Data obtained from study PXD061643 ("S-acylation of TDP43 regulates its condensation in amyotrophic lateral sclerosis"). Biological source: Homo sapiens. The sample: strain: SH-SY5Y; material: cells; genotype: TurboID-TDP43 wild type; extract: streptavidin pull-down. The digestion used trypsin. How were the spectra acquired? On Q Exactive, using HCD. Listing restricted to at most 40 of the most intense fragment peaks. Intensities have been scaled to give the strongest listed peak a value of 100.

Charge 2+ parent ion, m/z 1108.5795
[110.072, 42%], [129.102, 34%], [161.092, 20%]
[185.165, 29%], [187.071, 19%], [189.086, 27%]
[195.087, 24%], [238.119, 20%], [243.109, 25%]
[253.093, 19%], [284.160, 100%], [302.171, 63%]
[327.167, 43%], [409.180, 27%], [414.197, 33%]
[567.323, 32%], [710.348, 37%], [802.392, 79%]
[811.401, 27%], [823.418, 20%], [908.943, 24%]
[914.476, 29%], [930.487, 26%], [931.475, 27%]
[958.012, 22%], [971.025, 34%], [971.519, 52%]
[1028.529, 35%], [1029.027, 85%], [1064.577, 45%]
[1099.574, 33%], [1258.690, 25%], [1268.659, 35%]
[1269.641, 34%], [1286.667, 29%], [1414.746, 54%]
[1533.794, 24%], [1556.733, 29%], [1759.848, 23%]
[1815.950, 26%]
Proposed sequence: STLVGHDTFTKVKPSAASIDAA, 99%
Modifications: none
Calculated monoisotopic mass: 2215.1485 Da
Error: -1.8 ppm
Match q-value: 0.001
From protein: Streptavidin (P22629)
Position in protein: 146-167
Species: Streptomyces avidinii
Peptide ends: one end was not made by the enzyme
Residues the ladder does not order: S1-T2, G5-D7, T10-V12, P14-S18
Ion assignments: 161.09 = y2+, 802.39 = y9+, 930.49 = y10+, 1258.69 = y13+, 1815.95 = y18+, 958.01 = y19++, 189.09 = b2+, 302.17 = b3+, 710.35 = b7+, 811.40 = b8+, 1286.67 = b12+, 1414.75 = b13+, 914.48 = b18++, 971.03 = b19++, 1028.53 = b20++, 284.16 = b3-H2O+, 1268.66 = b12-H2O+, 1269.64 = b12-NH3+, 1099.57 = parent-H2O++, 187.07 = internal-DA, 195.09 = internal-GH, 253.09 = internal-HD, 327.17 = internal-PSAA, 409.18 = internal-VGHD, 414.20 = internal-PSAAS, 110.07 = immonium H, 971.52 = b19++ 13C, 1029.03 = b20++ 13C